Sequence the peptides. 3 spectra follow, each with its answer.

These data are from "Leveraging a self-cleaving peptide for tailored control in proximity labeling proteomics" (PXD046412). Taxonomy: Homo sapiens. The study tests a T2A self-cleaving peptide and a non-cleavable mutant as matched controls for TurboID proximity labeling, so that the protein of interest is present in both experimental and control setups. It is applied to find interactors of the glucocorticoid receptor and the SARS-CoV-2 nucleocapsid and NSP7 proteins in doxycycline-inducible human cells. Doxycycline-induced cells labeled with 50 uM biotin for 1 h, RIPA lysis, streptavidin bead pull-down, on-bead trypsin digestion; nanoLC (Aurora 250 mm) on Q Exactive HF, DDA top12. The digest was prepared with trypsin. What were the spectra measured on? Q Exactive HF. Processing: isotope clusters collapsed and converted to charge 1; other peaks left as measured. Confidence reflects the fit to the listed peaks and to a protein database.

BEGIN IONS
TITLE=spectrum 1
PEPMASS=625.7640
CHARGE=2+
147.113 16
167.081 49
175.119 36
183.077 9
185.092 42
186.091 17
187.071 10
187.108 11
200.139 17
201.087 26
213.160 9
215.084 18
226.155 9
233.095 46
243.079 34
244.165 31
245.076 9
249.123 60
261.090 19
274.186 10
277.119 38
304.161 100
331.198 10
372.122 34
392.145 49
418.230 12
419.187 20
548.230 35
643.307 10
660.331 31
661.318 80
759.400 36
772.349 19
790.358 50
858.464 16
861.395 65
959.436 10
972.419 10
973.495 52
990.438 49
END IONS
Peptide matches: {"EMEAELEDER": "99%"}
Molecular formula: C49H79N13O23S
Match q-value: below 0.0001
What each peak is: [(175.119, "y1"), (183.077, "internal EA-H2O"), (201.087, "internal EA"), (233.095, "a2"), (243.079, "b2-H2O"), (245.076, "internal ED"), (261.090, "b2"), (304.161, "y2"), (372.122, "b3-H2O"), (419.187, "y3"), (548.230, "y4"), (643.307, "y5-H2O"), (661.318, "y5"), (772.349, "y6-H2O"), (790.358, "y6"), (861.395, "y7"), (972.419, "y8-H2O"), (990.438, "y8")]

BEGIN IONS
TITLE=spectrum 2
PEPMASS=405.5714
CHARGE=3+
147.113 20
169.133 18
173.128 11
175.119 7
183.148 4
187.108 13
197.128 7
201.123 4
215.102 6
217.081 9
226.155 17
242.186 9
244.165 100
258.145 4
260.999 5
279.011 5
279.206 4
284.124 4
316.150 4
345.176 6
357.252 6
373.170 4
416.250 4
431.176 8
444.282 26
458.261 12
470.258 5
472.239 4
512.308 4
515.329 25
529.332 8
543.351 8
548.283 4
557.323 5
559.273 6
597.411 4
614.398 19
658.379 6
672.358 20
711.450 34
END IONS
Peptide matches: {"LKTDVDVSLPK": "99%"}
Molecular formula: C54H95N13O18
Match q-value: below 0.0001
What each peak is: [(147.113, "y1"), (173.128, "internal SL-CO"), (187.108, "internal VS"), (201.123, "internal SL"), (215.102, "internal DV"), (217.081, "internal TD"), (226.155, "y2-H2O"), (242.186, "b2"), (244.165, "y2"), (316.150, "internal TDV"), (345.176, "internal KTD"), (357.252, "y3"), (431.176, "internal TDVD"), (444.282, "y4"), (458.261, "b4"), (529.332, "a5"), (543.351, "y5"), (557.323, "b5"), (658.379, "y6"), (672.358, "b6")]

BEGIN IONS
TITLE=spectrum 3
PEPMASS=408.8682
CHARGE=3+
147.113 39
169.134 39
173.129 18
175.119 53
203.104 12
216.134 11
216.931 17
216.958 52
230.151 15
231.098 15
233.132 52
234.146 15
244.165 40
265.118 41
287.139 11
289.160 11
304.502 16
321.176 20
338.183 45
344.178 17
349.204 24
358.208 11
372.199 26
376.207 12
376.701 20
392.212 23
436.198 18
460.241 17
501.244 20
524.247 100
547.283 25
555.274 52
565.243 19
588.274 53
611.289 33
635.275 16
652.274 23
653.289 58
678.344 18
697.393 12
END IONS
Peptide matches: {"TKTEISEM(+15.99)NR": "90%"}
Molecular formula: C48H85N15O20S
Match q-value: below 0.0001
What each peak is: [(175.119, "y1"), (230.151, "b2"), (289.160, "y2"), (372.199, "y3-CH4SO"), (436.198, "y3"), (460.241, "b4"), (501.244, "y4-CH4SO"), (565.243, "y4"), (588.274, "y5-CH4SO"), (652.274, "y5")]